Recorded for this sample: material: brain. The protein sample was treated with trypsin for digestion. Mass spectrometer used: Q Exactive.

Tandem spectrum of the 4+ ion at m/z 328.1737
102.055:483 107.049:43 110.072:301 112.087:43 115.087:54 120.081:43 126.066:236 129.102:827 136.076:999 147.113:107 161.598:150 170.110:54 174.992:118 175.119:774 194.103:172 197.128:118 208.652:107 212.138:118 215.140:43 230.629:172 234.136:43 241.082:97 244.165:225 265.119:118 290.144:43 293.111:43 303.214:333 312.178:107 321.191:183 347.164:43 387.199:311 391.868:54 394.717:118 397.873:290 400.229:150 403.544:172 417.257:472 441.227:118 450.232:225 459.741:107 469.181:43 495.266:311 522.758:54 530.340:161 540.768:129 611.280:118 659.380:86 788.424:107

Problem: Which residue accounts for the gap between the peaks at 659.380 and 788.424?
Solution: The match is glutamate (E): gap 129.044, residue mass 129.043.

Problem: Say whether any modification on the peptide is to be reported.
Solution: The answer is no.

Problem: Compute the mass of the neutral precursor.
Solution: Subtract 1.00728 from the m/z and multiply the result by 4: 1308.666 Da.

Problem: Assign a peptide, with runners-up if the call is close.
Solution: {"TKYEEEINKR": 0.99}

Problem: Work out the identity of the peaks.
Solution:
* 102.055 = imm(E)
* 112.087 = imm(R-NH3)
* 136.076 = imm(Y)
* 175.119 = y1
* 212.138 = b2-H2O
* 265.119 = int(YE-CO)
* 293.111 = int(YE)
* 303.214 = y2
* 321.191 = y5-H2O++
* 394.717 = y6++
* 400.229 = y3-NH3
* 403.544 = y9+++
* 417.257 = y3
* 450.232 = y7-H2O++
* 530.340 = y4
* 540.768 = y8++
* 659.380 = y5
* 788.424 = y6

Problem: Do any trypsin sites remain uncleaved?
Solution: It contains 2, located after K2 and K9.

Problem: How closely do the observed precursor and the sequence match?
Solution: We calculate m/z 328.1741, so the error is -1.3 ppm.

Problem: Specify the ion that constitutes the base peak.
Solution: The m/z 136.076 peak is imm(Y), meaning the immonium ion of tyrosine.

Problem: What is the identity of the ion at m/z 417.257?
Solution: The m/z 417.257 peak is y3, meaning the last 3 residues (NKR), charge 1+.